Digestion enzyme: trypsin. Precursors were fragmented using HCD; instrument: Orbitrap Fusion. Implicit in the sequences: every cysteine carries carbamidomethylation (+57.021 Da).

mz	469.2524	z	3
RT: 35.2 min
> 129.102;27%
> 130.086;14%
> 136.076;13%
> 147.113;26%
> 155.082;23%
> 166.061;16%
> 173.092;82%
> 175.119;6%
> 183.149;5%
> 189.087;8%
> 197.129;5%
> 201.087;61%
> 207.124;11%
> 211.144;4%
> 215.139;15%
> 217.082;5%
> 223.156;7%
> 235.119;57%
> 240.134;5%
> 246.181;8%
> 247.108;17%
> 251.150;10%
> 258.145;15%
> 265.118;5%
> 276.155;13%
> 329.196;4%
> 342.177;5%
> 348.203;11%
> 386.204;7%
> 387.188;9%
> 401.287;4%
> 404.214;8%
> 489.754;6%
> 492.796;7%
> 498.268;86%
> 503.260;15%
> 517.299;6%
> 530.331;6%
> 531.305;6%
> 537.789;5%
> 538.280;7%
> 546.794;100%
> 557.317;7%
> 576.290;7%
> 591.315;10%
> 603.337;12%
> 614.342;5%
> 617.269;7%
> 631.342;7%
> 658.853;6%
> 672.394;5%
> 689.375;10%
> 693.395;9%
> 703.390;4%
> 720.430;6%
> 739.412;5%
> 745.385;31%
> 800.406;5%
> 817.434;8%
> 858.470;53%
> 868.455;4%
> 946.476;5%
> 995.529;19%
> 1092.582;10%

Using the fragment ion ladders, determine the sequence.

Converting the precursor at m/z 469.2524 (3+) to neutral mass gives 1404.735 Da.

The y-ion series, read from the C-terminus, with a start of 19.018 (water plus a proton):
y1 147.113: +128.095 = K
y2 276.155: +129.042 = E
y3 404.214: +128.059 = Q
y4 517.299: +113.085 = L/I
y5 631.342: +114.043 = N
y6 745.385: +114.043 = N
y7 858.470: +113.085 = L/I
y8 995.529: +137.059 = H
y9 1092.582: +97.053 = P
From the last y ion up to MH+: 313.16 = a gap (residues unknown)

Combined: <gap 313.16>PHLNNLQEK. These steps give only the mass of each gap. Leu and Ile weigh the same, so both are written L.

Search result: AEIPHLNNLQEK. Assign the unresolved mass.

AEI weighs 313.164, for the gap of 313.16.
Total: 1404.736 Da calculated, 1404.735 Da from the precursor.

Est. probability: 99%
Labelled peaks: y1-H2O at 129.102 | y1-NH3 at 130.086 | y1 at 147.113 | a2 at 173.092 | IP-CO internal at 183.149 | b2 at 201.087 | PH-CO internal at 207.124 | IP internal at 211.144 | HL-CO internal at 223.156 | PH internal at 235.119 | HL internal at 251.150 | y2-H2O at 258.145 | y2 at 276.155 | LNN internal at 342.177 | IPH internal at 348.203 | y3-H2O at 386.204 | y3-NH3 at 387.188 | y3 at 404.214 | y8-NH3^2+ at 489.754 | y8^2+ at 498.268 | y4 at 517.299 | y9-H2O^2+ at 537.789 | y9-NH3^2+ at 538.280 | y9^2+ at 546.794 | PHLNN internal at 576.290 | y10^2+ at 603.337 | y5 at 631.342 | y11-H2O^2+ at 658.853 | PHLNNL internal at 689.375 | y6 at 745.385 | y7 at 858.470 | y8 at 995.529 | y9 at 1092.582